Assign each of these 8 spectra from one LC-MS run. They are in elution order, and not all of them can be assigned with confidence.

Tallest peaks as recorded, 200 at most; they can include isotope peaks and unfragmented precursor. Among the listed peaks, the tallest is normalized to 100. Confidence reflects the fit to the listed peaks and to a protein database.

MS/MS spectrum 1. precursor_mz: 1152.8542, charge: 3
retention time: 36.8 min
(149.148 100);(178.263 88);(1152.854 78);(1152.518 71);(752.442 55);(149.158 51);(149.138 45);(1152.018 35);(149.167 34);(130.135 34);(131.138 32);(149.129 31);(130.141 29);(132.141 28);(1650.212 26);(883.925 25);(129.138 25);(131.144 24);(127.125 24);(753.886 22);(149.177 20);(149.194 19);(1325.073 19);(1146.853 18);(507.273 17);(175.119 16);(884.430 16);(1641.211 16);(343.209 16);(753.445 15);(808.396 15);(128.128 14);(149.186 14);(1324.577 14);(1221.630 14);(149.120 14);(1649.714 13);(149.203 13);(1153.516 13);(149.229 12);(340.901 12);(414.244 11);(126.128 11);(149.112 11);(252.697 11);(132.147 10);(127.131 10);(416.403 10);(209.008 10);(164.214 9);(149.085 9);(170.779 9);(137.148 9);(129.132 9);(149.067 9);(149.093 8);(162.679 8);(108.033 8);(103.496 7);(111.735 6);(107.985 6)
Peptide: (tmtpro)-SDSVDTEDSGYGGDMEERPEQDAAPVAPAR picked at isotope +1, probability 90%
Modified residues: a TMTpro tag on the N-terminus; Calculated mass: 3454.5391 Da; Source protein: Actin-binding Rho-activating protein (Abra, Q8BUZ1)
Marked peaks: 126.13 (reporter); 127.13 (reporter); 127.13 (reporter); 128.13 (reporter); 129.13 (reporter); 129.14 (reporter); 130.14 (reporter); 130.14 (reporter); 131.14 (reporter); 131.14 (reporter); 132.14 (reporter); 132.15 (reporter); 175.12 (y1); 343.21 (y3); 414.24 (y4); 507.27 (b2); 752.44 (y8); 753.45 (y8 isotope); 753.89 (y14^2); 808.40 (b5); 883.93 (y16^2); 884.43 (y16^2 isotope); 1146.85 (precursor-17^3); 1152.52 (precursor^3); 1152.85 (precursor^3 isotope); 1221.63 (y12); 1324.58 (y25^2); 1325.07 (y25^2 isotope); 1641.21 (b29^2)

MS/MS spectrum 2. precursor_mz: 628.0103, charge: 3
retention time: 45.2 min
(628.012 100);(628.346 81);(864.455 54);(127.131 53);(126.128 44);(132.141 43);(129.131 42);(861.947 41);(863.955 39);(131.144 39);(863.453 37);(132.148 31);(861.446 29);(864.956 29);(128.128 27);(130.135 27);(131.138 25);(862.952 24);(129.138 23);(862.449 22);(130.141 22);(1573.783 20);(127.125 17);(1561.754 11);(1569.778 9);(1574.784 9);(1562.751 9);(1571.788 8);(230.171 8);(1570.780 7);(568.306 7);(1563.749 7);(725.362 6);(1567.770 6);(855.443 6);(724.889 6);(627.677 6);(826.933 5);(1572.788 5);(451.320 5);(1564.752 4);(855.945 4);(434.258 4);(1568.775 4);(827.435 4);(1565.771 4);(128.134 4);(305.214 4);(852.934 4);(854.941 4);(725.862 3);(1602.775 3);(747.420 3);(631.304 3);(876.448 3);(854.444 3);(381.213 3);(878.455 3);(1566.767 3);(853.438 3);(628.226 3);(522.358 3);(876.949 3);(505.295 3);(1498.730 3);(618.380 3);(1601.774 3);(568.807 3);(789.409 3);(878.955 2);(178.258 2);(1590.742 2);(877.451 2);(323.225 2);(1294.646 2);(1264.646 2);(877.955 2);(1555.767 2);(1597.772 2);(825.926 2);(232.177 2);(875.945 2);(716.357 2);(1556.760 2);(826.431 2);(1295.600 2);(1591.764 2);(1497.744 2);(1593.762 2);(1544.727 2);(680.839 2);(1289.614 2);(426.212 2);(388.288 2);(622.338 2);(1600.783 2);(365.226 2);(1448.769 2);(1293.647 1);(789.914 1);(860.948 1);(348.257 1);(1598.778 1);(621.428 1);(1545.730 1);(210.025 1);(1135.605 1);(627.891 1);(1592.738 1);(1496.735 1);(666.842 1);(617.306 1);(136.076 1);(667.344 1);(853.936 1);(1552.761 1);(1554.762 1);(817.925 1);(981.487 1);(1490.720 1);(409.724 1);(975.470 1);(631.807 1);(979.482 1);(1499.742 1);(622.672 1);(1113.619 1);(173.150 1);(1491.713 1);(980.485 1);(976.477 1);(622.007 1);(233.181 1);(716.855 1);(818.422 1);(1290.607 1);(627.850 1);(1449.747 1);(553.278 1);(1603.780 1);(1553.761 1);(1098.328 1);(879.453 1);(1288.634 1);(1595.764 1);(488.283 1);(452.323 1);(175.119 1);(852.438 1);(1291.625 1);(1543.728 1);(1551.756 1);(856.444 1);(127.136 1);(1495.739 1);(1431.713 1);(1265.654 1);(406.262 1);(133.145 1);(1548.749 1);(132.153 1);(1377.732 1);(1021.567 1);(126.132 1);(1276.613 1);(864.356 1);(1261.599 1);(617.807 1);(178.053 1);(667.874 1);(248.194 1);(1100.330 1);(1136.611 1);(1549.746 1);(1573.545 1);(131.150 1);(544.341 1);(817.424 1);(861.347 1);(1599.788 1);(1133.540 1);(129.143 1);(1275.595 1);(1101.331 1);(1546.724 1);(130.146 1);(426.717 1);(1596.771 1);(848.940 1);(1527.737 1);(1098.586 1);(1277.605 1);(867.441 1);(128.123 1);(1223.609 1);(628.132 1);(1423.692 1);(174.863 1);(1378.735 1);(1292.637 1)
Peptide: unassigned

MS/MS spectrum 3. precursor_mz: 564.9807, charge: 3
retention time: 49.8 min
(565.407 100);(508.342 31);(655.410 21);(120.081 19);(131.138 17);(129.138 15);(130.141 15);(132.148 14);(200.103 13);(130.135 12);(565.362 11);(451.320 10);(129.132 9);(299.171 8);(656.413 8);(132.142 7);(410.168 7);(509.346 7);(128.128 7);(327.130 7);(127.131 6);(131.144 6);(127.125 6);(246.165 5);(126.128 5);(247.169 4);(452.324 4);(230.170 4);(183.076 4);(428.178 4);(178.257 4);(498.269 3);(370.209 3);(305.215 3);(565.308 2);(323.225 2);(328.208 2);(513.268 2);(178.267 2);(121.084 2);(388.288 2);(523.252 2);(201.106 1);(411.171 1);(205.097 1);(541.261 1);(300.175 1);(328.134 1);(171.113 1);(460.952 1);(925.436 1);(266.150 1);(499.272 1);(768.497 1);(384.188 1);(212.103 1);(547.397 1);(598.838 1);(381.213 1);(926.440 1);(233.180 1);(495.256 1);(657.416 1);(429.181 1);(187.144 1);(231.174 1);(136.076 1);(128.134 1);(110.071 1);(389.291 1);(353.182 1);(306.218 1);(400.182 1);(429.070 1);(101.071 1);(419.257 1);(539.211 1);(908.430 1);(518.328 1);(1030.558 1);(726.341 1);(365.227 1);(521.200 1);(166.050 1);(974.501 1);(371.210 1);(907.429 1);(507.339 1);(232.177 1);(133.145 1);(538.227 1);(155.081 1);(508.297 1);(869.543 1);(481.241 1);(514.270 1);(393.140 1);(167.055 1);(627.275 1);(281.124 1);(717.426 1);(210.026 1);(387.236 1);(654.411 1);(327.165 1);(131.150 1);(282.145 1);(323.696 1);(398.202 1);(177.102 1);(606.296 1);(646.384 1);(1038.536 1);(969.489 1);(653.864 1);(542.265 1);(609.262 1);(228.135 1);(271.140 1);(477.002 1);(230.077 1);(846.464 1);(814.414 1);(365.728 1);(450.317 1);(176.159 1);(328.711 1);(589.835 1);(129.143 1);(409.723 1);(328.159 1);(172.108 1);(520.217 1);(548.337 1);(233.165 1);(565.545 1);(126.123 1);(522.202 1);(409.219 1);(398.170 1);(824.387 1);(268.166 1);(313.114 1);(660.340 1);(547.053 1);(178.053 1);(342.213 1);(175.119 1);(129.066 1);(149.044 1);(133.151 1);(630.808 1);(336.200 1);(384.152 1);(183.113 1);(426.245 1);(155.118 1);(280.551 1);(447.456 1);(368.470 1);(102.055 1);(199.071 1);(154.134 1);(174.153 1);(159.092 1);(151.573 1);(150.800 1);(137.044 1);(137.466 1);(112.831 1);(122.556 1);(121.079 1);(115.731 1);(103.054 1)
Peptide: AQVAQPGGDTIFGK(tmtpro), probability 99%
Modified residues: a TMTpro tag on K14; Calculated mass: 1691.9167 Da; Mass error: +2.1 ppm; Source protein: Adenosine 5'-monophosphoramidase HINT1 (Hint1, P70349)
Marked peaks: 101.07 (imm. Q); 120.08 (imm. F); 121.08 (imm. F isotope); 126.12 (reporter); 126.13 (reporter); 127.13 (reporter); 127.13 (reporter); 128.13 (reporter); 128.13 (reporter); 129.13 (reporter); 129.14 (reporter); 129.14 (reporter); 130.14 (reporter); 130.14 (reporter); 131.14 (reporter); 131.14 (reporter); 131.15 (reporter); 132.14 (reporter); 132.15 (reporter); 133.15 (reporter); 133.15 (reporter); 155.08 (internal PG); 171.11 (internal VA); 172.11 (a2); 177.10 (internal FG-28); 183.08 (b2-17); 200.10 (b2); 201.11 (b2 isotope); 205.10 (internal FG); 212.10 (internal PGG); 228.14 (internal QV); 230.08 (internal GGD); 282.15 (b3-17); 299.17 (b3); 300.18 (b3 isotope); 305.22 (intact tag); 306.22 (intact tag isotope); 327.13 (internal PGGD); 328.13 (internal PGGD isotope); 328.21 (y3^2); 328.71 (y3^2 isotope); 342.21 (a4); 353.18 (b4-17); 370.21 (b4); 371.21 (b4 isotope); 428.18 (internal PGGDT); 429.18 (internal PGGDT isotope); 451.32 (y1); 452.32 (y1 isotope); 481.24 (b5-17); 498.27 (b5); 499.27 (b5 isotope); 508.34 (y2); 509.35 (y2 isotope); 541.26 (internal PGGDTI); 542.27 (internal PGGDTI isotope); 655.41 (y3); 656.41 (y3 isotope); 657.42 (y3 2nd isotope); 768.50 (y4); 824.39 (b9); 869.54 (y5); 907.43 (b10-18); 908.43 (b10-18 isotope); 925.44 (b10); 926.44 (b10 isotope)

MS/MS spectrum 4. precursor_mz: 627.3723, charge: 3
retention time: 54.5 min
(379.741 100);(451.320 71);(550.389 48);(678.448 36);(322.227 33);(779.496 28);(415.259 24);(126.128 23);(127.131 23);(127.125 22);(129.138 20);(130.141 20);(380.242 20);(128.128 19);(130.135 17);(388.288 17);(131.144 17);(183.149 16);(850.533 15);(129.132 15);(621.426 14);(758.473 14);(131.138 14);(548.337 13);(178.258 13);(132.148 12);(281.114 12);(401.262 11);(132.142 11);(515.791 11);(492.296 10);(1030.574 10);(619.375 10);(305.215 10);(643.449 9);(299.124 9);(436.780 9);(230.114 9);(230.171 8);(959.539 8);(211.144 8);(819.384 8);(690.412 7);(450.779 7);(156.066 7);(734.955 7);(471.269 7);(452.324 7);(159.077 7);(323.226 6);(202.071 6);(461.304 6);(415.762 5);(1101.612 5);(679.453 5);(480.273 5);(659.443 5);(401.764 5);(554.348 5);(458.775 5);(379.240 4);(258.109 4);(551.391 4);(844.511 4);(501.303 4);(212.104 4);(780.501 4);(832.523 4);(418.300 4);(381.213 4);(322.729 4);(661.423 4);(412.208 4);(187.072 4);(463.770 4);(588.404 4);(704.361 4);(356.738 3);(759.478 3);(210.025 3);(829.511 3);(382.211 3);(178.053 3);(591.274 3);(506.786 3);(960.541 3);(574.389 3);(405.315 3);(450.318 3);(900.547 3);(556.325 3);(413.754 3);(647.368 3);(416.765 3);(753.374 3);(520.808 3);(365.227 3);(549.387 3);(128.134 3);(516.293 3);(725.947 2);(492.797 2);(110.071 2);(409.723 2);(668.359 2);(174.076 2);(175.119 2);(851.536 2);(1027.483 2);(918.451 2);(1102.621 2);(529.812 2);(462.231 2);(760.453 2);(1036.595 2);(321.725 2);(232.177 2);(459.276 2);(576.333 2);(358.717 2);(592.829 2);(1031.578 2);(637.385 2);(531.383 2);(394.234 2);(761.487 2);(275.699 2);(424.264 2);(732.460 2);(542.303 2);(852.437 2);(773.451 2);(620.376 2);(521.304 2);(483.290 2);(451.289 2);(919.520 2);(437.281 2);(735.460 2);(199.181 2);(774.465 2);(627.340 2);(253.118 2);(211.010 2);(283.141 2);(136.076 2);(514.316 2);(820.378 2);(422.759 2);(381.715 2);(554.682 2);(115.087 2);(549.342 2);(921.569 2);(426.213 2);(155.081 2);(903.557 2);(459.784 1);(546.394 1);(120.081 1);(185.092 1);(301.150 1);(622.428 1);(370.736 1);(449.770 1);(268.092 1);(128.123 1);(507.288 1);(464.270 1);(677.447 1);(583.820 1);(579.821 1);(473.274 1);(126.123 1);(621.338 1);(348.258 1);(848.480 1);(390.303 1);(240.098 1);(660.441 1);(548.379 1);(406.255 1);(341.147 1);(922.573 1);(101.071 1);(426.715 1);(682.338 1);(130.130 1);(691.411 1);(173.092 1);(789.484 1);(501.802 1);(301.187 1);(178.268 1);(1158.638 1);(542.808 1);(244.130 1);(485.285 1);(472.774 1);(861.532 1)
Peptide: (tmtpro)-TPIK(succ)DAATGAVK(tmtpro), probability 90%
Modified residues: a TMTpro tag on the N-terminus, succinylation on K4 and a TMTpro tag on K12; Calculated mass: 1879.0912 Da; Mass error: +2.1 ppm; Source protein: Very long-chain specific acyl-CoA dehydrogenase, mitochondrial (Acadvl, P50544)
Marked peaks: 126.12 (reporter); 126.13 (reporter); 127.13 (reporter); 127.13 (reporter); 128.12 (reporter); 128.13 (reporter); 128.13 (reporter); 129.13 (reporter); 129.14 (reporter); 130.13 (reporter); 130.14 (reporter); 130.14 (reporter); 131.14 (reporter); 131.14 (reporter); 132.14 (reporter); 132.15 (reporter); 212.10 (internal ATG-18); 230.11 (internal ATG); 244.13 (internal AAT); 258.11 (internal DAA); 275.70 (y2^2); 301.15 (internal AATG); 305.22 (intact tag); 413.75 (b4-18^2); 422.76 (b4^2); 451.32 (y1); 452.32 (y1 isotope); 471.27 (b5-18^2); 480.27 (b5^2); 506.79 (b6-18^2); 507.29 (b6-18^2 isotope); 515.79 (b6^2); 516.29 (b6^2 isotope); 542.30 (b7-18^2); 542.81 (b7-18^2 isotope); 550.39 (y2); 551.39 (y2 isotope); 588.40 (a3); 592.83 (b8-18^2); 621.34 (b9-18^2); 621.43 (y3); 622.43 (y3 isotope); 660.44 (y4-18); 661.42 (y4-17); 678.45 (y4); 679.45 (y4 isotope); 761.49 (y5-18); 779.50 (y5); 780.50 (y5 isotope); 832.52 (y6-18); 844.51 (b4); 850.53 (y6); 851.54 (y6 isotope); 903.56 (y7-18); 921.57 (y7); 922.57 (y7 isotope); 959.54 (b5); 960.54 (b5 isotope); 1030.57 (b6); 1031.58 (b6 isotope); 1036.60 (y8); 1101.61 (b7); 1102.62 (b7 isotope)

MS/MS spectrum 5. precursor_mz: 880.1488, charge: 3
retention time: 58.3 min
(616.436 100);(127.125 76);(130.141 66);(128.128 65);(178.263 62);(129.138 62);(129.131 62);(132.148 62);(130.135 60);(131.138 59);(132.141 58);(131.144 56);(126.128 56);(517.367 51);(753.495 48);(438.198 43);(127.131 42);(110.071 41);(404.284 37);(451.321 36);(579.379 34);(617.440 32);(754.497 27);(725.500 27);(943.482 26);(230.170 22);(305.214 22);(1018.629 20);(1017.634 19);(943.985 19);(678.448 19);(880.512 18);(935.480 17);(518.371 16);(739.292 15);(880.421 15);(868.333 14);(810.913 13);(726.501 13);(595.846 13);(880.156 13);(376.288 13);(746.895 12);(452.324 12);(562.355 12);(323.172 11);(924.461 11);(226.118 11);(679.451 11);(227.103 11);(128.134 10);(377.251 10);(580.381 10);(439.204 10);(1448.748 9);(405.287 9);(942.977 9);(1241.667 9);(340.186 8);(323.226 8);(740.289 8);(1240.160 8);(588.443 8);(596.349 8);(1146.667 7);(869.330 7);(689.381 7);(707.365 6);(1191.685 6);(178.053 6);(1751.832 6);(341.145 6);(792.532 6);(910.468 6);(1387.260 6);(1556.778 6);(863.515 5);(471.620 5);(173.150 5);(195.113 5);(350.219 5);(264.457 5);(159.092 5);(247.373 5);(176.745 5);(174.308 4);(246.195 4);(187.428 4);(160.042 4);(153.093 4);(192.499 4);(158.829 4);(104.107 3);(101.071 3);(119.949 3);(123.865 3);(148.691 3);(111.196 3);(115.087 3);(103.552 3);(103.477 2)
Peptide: (tmtpro)-VLVHPPQDGEDEPELVQK(tmtpro) picked at isotope +1, probability 45%; or (tmtpro)-VLVHPPQ(deam)DGEDEPELVQK(tmtpro), probability 15%
Either deamidation, or the instrument picked a heavier isotope.
Marked peaks, taking the likeliest candidate: 101.07 (imm. Q); 110.07 (imm. H); 126.13 (reporter); 127.13 (reporter); 127.13 (reporter); 128.13 (reporter); 128.13 (reporter); 129.13 (reporter); 129.14 (reporter); 130.14 (reporter); 130.14 (reporter); 131.14 (reporter); 131.14 (reporter); 132.14 (reporter); 132.15 (reporter); 195.11 (internal PP); 226.12 (internal PQ); 227.10 (internal EP); 305.21 (intact tag); 323.17 (internal PPQ); 340.19 (internal PEL); 341.15 (internal PQD); 350.22 (internal LVH); 376.29 (a1); 377.25 (b4^2); 404.28 (b1); 405.29 (b1 isotope); 438.20 (internal PPQD); 439.20 (internal PPQD isotope); 451.32 (y1); 452.32 (y1 isotope); 517.37 (b2); 518.37 (b2 isotope); 562.36 (y2-17); 579.38 (y2); 580.38 (y2 isotope); 588.44 (a3); 595.85 (b8^2); 596.35 (b8^2 isotope); 616.44 (b3); 617.44 (b3 isotope); 678.45 (y3); 679.45 (y3 isotope); 725.50 (a4); 726.50 (a4 isotope); 753.50 (b4); 754.50 (b4 isotope); 810.91 (b12^2); 942.98 (y14^2); 943.48 (y14^2 isotope); 943.99 (y14^2 2nd isotope); 1017.63 (y6); 1018.63 (y6 isotope); 1146.67 (y7)

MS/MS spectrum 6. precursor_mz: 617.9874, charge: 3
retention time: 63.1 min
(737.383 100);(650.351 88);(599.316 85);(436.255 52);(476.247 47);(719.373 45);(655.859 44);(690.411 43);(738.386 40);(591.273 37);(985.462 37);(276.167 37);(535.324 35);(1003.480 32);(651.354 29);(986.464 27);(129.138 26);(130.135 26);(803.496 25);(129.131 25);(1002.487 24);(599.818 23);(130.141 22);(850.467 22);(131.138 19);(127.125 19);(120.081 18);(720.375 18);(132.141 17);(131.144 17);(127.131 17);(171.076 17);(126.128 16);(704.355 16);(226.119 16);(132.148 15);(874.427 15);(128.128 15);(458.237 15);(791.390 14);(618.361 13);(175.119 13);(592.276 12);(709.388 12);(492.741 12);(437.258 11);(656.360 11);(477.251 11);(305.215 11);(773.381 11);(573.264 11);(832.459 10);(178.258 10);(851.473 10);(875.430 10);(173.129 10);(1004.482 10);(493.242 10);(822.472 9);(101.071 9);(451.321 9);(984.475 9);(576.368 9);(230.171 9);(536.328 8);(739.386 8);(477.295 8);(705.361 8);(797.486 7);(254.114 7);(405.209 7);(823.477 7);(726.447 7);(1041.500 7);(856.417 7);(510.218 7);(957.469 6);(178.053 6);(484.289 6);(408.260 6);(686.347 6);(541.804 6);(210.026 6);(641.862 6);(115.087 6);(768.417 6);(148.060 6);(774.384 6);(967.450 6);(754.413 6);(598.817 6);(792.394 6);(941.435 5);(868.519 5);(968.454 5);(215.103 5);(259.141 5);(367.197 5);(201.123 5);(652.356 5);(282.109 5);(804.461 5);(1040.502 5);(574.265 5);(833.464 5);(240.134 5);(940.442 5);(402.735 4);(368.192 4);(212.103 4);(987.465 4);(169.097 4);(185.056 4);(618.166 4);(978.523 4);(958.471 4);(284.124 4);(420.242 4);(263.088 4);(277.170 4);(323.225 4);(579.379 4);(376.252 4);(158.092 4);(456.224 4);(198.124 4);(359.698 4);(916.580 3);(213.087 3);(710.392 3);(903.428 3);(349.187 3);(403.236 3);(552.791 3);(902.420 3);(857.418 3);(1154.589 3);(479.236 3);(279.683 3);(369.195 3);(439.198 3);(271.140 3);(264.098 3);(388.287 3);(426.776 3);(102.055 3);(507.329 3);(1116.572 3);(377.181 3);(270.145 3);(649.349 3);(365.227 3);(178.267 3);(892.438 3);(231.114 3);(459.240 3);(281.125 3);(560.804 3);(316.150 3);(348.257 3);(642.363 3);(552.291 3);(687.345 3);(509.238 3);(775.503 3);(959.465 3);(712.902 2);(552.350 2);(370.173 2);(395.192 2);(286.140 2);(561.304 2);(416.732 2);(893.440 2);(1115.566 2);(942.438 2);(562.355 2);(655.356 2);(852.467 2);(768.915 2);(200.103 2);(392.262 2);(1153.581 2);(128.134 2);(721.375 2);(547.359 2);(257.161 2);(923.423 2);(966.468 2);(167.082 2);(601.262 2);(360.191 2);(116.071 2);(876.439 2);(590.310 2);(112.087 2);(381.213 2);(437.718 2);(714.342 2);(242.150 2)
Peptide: (tmtpro)-MVDSLQT(-h2o)SLDAETR, probability 85%
Modified residues: a TMTpro tag on the N-terminus and dehydration on T7; Calculated mass: 1850.9369 Da; Mass error: +1.9 ppm
Marked peaks: 101.07 (imm. Q); 102.06 (imm. E); 112.09 (imm. R-17); 126.13 (reporter); 127.13 (reporter); 127.13 (reporter); 128.13 (reporter); 128.13 (reporter); 129.13 (reporter); 129.14 (reporter); 130.14 (reporter); 130.14 (reporter); 131.14 (reporter); 131.14 (reporter); 132.14 (reporter); 132.15 (reporter); 158.09 (y1-17); 171.08 (internal T(-h2o)S); 173.13 (internal SL-28); 175.12 (y1); 201.12 (internal SL); 212.10 (internal QT(-h2o)); 215.10 (internal VD); 242.15 (internal LQ); 259.14 (y2-17); 276.17 (y2); 277.17 (y2 isotope); 305.22 (intact tag); 316.15 (internal DSL); 405.21 (y3); 408.26 (a1); 436.26 (b1); 437.26 (b1 isotope); 437.72 (y8^2); 458.24 (y4-18); 459.24 (y4-18 isotope); 476.25 (y4); 477.25 (y4 isotope); 492.74 (y9-18^2); 493.24 (y9-18^2 isotope); 507.33 (a2); 535.32 (b2); 536.33 (b2 isotope); 573.26 (y5-18); 574.27 (y5-18 isotope); 591.27 (y5); 592.28 (y5 isotope); 650.35 (b3); 651.35 (b3 isotope); 652.36 (b3 2nd isotope); 686.35 (y6-18); 687.35 (y6-18 isotope); 704.36 (y6); 705.36 (y6 isotope); 709.39 (a4); 710.39 (a4 isotope); 719.37 (b4-18); 720.38 (b4-18 isotope); 721.38 (b4-18 2nd isotope); 737.38 (b4); 738.39 (b4 isotope); 739.39 (b4 2nd isotope); 773.38 (y7-18); 774.38 (y7-18 isotope); 791.39 (y7); 792.39 (y7 isotope); 822.47 (a5); 823.48 (a5 isotope); 832.46 (b5-18); 833.46 (b5-18 isotope); 850.47 (b5); 851.47 (b5 isotope); 856.42 (y8-18); 857.42 (y8-18 isotope); 874.43 (y8); 875.43 (y8 isotope); 876.44 (y8 2nd isotope); 978.52 (b6); 984.48 (y9-18); 985.46 (y9-17); 986.46 (y9-17 isotope); 987.47 (y9-17 2nd isotope); 1002.49 (y9); 1115.57 (y10); 1116.57 (y10 isotope)

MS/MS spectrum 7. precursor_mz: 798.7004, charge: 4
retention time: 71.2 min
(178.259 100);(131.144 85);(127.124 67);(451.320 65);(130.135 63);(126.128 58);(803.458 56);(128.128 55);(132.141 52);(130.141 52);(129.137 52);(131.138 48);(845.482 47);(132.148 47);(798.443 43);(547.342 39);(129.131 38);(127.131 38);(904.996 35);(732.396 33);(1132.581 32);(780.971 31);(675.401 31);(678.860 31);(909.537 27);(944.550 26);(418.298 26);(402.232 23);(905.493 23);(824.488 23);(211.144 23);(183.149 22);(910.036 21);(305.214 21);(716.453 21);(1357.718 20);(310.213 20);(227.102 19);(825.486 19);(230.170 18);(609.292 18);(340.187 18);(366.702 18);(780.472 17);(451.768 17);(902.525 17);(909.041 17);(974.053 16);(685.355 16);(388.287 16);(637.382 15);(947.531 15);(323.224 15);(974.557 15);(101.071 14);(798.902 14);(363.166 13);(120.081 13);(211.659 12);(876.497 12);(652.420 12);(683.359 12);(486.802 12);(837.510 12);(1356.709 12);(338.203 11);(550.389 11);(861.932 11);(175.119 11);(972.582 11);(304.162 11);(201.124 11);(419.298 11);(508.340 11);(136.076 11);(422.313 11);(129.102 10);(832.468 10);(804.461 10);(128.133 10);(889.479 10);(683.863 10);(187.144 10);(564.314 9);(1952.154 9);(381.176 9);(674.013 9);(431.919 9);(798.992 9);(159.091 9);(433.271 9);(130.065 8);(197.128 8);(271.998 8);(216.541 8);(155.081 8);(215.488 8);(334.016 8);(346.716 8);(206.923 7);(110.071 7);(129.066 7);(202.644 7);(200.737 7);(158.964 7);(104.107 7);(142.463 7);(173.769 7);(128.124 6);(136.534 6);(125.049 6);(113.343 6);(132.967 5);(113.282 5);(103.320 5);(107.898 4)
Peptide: (tmtpro)-LEQQVDDLEGSLEQEK(tmtpro)K(tmtpro)LR plus a sodium ion in place of a proton (+21.982 Da), site not determined, probability 45%; or (tmtpro)-LEQQVDDLEGSLEQEK(tmtpro)K(tmtpro)IR, carrying a sodium ion in place of a proton (+21.982 Da) at an undetermined site, probability 45%
The sequence fits with Ile and with Leu.
Marked peaks, taking the likeliest candidate: 101.07 (imm. Q); 126.13 (reporter); 127.12 (reporter); 127.13 (reporter); 128.12 (reporter); 128.13 (reporter); 128.13 (reporter); 129.13 (reporter); 129.14 (reporter); 130.14 (reporter); 130.14 (reporter); 131.14 (reporter); 131.14 (reporter); 132.14 (reporter); 132.15 (reporter); 175.12 (y1); 305.21 (intact tag); 418.30 (b1); 419.30 (b1 isotope); 547.34 (b2); 652.42 (y5^2); 675.40 (b3); 716.45 (y6^2); 780.97 (y7^2); 803.46 (b4); 804.46 (b4 isotope); 837.51 (y8^2); 902.53 (b5); 909.54 (y10^2); 910.04 (y10^2 isotope); 974.05 (y11^2); 974.56 (y11^2 isotope); 1132.58 (b7); 1356.71 (b9-18)

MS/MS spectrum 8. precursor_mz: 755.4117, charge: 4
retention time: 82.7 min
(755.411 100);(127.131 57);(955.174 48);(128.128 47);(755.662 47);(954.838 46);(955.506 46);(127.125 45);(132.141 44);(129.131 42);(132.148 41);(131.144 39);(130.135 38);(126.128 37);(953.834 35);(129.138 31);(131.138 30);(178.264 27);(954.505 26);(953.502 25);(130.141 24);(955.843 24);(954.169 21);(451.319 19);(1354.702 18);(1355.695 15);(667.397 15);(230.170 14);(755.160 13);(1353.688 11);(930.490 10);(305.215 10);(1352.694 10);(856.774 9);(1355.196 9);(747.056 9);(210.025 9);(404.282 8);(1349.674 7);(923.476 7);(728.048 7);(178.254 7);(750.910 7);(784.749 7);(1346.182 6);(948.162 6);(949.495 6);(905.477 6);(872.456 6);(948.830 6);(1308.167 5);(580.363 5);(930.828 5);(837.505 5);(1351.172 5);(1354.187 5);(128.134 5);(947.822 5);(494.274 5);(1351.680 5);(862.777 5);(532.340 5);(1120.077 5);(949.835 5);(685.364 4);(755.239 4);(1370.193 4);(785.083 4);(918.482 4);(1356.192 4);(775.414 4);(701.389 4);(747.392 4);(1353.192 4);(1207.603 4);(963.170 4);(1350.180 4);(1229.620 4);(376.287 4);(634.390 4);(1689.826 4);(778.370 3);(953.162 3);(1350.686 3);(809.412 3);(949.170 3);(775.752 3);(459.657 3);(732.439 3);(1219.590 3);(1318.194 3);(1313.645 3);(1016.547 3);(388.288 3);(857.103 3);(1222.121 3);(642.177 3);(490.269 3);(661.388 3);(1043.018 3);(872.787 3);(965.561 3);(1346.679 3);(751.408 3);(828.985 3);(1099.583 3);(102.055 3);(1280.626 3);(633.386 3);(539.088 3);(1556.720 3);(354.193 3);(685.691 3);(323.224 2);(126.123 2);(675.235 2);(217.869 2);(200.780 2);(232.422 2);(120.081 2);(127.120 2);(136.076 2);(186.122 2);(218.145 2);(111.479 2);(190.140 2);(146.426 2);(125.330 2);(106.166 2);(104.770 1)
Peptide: (tmtpro)-VQEQELK(tmtpro)YEFEQGLSEK(tmtpro) and a sodium ion in place of a proton (+21.982 Da), position not fixed by the fragments, probability 90%
Source protein: MICOS complex subunit Mic60 (Immt, Q8CAQ8)
Marked peaks: 102.06 (imm. E); 120.08 (imm. F); 126.12 (reporter); 126.13 (reporter); 127.12 (reporter); 127.13 (reporter); 127.13 (reporter); 128.13 (reporter); 128.13 (reporter); 129.13 (reporter); 129.14 (reporter); 130.14 (reporter); 130.14 (reporter); 131.14 (reporter); 131.14 (reporter); 132.14 (reporter); 132.15 (reporter); 136.08 (imm. Y); 305.22 (intact tag); 376.29 (a1); 404.28 (b1); 451.32 (y1); 532.34 (b2); 580.36 (y2); 633.39 (a3); 661.39 (b3); 667.40 (y3); 732.44 (b7^2); 747.39 (internal K(tmtpro)YE(na)); 750.91 (precursor-18^4); 755.41 (precursor^4); 755.66 (precursor^4 isotope); 778.37 (y10^2); 837.51 (y5); 872.46 (y16^3); 872.79 (y16^3 isotope); 918.48 (b5); 965.56 (y6); 1120.08 (b13^2); 1308.17 (y16^2)

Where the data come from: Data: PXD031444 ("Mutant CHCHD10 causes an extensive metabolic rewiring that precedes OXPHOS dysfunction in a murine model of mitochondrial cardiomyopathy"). Origin (species): Mus musculus. Experimental condition: material: heart. The protease used was trypsin. The peptide ions were fragmented by HCD; the mass spectrometer was Orbitrap Fusion Lumos.